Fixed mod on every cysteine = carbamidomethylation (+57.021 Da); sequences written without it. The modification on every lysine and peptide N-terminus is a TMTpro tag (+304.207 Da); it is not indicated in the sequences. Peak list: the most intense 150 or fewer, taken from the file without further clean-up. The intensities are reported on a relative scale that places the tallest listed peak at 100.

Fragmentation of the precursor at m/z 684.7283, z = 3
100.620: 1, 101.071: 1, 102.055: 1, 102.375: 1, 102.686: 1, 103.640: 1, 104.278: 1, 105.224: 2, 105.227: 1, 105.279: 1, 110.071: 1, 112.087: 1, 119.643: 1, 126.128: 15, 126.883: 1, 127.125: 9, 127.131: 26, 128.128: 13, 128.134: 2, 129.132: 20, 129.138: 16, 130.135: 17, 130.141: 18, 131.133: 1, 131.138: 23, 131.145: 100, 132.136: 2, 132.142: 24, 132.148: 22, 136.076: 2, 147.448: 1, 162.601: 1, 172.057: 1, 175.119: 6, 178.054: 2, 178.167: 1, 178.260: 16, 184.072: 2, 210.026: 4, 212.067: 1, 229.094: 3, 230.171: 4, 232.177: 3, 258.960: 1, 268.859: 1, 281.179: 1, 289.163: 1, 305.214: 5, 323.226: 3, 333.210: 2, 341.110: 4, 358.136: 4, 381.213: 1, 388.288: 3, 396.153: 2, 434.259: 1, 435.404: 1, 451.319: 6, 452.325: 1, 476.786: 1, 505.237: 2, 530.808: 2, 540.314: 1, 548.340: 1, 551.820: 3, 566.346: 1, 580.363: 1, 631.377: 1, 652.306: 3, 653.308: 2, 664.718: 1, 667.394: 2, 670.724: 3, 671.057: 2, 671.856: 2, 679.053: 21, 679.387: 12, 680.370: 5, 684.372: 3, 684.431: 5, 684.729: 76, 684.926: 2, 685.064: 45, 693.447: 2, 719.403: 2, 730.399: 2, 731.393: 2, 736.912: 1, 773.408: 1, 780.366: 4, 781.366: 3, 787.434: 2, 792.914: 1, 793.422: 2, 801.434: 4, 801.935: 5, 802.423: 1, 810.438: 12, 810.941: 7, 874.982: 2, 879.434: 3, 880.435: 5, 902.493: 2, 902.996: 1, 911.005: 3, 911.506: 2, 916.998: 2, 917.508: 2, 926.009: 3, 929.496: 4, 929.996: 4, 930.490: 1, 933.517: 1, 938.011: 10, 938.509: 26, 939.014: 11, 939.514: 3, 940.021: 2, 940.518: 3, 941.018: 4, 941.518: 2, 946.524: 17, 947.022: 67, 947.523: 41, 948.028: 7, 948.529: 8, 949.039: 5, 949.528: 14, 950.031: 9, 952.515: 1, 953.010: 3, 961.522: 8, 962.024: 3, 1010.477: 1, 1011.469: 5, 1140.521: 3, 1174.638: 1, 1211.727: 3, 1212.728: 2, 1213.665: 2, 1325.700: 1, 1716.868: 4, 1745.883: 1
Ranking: {"ERENLRQEIEK": "99%"}
Molecular formula: C75[13C]14H152N22[15N]4O28
Precursor error: +0.5 ppm
Explained intensity: 56%
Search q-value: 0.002
Explained peaks:
- y1 +K, 451.319
- y2 +E, 580.363
- y3 +I, 693.447
- y8++, 667.394
- y10+++ +RE, 540.314
- b1 +E, 434.259
- b3 +RE, 719.403
- b5 +NL, 946.524
- b6++ +R, 551.820
- b8++ +QE, 680.370
- b9++ +I, 736.912
- b10++ +E, 801.434
- y5-NH3, 933.517
- b5-NH3, 929.496
- b7-NH3, 1213.665
- b8-NH3++, 671.856
- b10-NH3++, 792.914
- precursor-NH3+++, 679.053
- precursor+++, 684.729
- Q immonium, 101.071
- E immonium, 102.055
- R-NH3 immonium, 112.087
- intact tag, 305.214
- tag reporter, 126.128
- tag reporter, 127.125
- tag reporter, 127.131
- tag reporter, 128.128
- tag reporter, 128.134
- tag reporter, 129.132
- tag reporter, 129.138
- tag reporter, 130.135
- tag reporter, 130.141
- tag reporter, 131.133
- tag reporter, 131.138
- tag reporter, 131.145
- tag reporter, 132.136
- tag reporter, 132.142
- tag reporter, 132.148
- y1 isotope, 452.325
- precursor-NH3+++ isotope, 679.387
- precursor+++ isotope, 685.064
- b10-NH3++ isotope, 793.422
- b10++ isotope, 801.935

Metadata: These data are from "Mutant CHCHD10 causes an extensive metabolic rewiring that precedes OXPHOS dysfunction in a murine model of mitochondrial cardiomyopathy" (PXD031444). In terms of species, the sample is from Mus musculus. The sample: material: heart. Peptides were produced with trypsin as the protease. Spectra from Orbitrap Fusion Lumos, fragmentation method HCD.